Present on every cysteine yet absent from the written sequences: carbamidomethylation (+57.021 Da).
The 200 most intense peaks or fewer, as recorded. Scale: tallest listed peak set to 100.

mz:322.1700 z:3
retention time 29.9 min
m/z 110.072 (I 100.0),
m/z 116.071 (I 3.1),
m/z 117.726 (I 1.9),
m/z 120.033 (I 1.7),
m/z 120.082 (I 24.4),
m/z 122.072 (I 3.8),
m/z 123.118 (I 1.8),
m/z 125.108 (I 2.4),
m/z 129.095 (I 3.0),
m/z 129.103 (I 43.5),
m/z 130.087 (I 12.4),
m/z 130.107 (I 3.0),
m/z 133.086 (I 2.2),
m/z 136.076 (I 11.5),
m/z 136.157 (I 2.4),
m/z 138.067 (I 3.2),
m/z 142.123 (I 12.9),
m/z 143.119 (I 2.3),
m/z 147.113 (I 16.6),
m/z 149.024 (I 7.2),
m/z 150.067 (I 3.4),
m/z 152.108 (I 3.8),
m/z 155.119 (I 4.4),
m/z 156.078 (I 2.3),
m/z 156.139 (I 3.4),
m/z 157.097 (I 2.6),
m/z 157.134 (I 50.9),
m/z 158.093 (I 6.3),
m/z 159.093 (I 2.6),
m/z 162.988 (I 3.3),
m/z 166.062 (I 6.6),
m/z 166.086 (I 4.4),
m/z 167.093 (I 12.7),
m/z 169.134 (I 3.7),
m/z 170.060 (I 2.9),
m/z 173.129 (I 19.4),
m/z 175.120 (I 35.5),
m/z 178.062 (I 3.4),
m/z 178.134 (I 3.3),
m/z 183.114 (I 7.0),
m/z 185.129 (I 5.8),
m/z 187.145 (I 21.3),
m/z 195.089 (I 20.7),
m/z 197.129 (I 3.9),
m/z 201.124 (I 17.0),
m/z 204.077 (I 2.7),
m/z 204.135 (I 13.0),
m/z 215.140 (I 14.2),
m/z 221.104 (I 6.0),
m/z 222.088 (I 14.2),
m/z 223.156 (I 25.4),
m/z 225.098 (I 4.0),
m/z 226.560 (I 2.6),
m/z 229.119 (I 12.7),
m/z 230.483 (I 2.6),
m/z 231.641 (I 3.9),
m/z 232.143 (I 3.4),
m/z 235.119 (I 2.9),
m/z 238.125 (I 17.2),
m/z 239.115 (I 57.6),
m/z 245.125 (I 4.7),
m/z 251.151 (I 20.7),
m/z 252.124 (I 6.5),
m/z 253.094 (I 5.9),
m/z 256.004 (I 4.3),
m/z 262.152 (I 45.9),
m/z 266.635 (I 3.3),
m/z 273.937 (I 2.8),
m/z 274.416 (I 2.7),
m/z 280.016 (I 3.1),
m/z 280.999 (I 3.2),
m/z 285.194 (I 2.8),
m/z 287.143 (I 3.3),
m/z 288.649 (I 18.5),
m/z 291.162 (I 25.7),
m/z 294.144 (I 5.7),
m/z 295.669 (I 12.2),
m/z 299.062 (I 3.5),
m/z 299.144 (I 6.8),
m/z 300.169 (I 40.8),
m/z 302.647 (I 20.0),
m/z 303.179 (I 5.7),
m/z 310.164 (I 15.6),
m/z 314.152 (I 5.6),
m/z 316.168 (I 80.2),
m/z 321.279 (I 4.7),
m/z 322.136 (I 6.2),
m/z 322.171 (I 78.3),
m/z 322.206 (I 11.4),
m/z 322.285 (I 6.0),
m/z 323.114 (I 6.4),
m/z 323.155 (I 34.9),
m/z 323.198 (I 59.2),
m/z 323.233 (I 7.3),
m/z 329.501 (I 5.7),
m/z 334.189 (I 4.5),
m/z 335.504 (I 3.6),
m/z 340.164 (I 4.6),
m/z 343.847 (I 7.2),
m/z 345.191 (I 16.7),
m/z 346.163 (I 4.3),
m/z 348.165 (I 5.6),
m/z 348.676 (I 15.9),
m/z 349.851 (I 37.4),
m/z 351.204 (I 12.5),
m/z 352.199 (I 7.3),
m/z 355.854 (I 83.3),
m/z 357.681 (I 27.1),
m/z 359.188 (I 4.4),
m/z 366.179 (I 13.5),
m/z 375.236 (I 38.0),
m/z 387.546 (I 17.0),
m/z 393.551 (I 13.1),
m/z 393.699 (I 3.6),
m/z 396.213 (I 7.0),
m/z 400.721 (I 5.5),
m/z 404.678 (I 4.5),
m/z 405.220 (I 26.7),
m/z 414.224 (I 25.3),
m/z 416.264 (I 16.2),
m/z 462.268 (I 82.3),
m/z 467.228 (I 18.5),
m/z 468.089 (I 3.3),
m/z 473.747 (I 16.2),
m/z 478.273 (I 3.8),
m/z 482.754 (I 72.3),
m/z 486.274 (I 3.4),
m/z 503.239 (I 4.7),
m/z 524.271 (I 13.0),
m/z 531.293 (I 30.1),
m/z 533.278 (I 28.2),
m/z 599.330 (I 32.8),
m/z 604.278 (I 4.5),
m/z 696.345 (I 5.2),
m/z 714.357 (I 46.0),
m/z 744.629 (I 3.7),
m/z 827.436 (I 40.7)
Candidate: HIDHSLSR
Confidence: high
Modifications: none
Formula: C40H65N15O13
Intensity explained: 47%
Cleavages seen: 7 of 7
Source protein: Methionine--tRNA ligase, cytoplasmic (MARS1, P56192)
Residues: 123-130
Taxon: Homo sapiens
Observed mass: 963.488 Da
Peak labels: immonium H at 110.072; y_1-NH3 at 158.093; int SL-CO at 173.129; y_1 at 175.120; int SL-H2O at 183.114; int SL at 201.124; a_2 at 223.156; int HS at 225.098; int ID at 229.119; y_4^2 at 231.641; y_2-NH3 at 245.125; b_2 at 251.151; b_4^2 at 252.124; int DH at 253.094; y_2 at 262.152; y_5-H2O^2 at 291.162; y_5^2 at 300.169; parent-H2O^3 at 316.168; parent^3 at 322.171; b_3-H2O at 348.165; y_6-H2O^2 at 348.676; y_6^2 at 357.681; b_3 at 366.179; y_3 at 375.236; y_7-H2O^2 at 405.220; y_7^2 at 414.224; y_4 at 462.268; parent^2 at 482.754; b_4 at 503.239; y_5 at 599.330; y_6-H2O at 696.345; y_6 at 714.357; y_7 at 827.436

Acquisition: Derived from Homo sapiens. Fragmentation was done with HCD.